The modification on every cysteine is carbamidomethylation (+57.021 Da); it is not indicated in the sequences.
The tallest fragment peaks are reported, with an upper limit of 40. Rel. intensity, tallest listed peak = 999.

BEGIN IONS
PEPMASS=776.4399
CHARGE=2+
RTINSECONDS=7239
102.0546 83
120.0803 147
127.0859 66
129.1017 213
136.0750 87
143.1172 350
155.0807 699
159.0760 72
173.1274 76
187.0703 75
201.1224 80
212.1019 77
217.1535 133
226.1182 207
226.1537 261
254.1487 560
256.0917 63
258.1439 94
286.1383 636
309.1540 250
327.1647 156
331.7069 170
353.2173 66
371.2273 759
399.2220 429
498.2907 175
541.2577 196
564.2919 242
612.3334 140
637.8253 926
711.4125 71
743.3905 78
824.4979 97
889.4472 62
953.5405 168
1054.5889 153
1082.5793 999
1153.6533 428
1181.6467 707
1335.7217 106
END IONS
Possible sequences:
- AGIERALLEEVPGVV (0.90)
PTMs: none; Share of listed intensity explained: 42%; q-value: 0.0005
Fragment matches:
  102.0546 imm(E)
  217.1535 y2
  254.1487 int(VPG)
  353.2173 y4-18
  371.2273 y4
  711.4125 b7
  824.4979 b8
  953.5405 b9
  1054.5889 a10
  1082.5793 b10
  1153.6533 a11
  1181.6467 b11
  1335.7217 b13

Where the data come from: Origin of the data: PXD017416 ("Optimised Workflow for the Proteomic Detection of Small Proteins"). Sample from Bacillus subtilis subsp. subtilis str. 168. Protein digestion was performed with trypsin. The fragmentation method was HCD.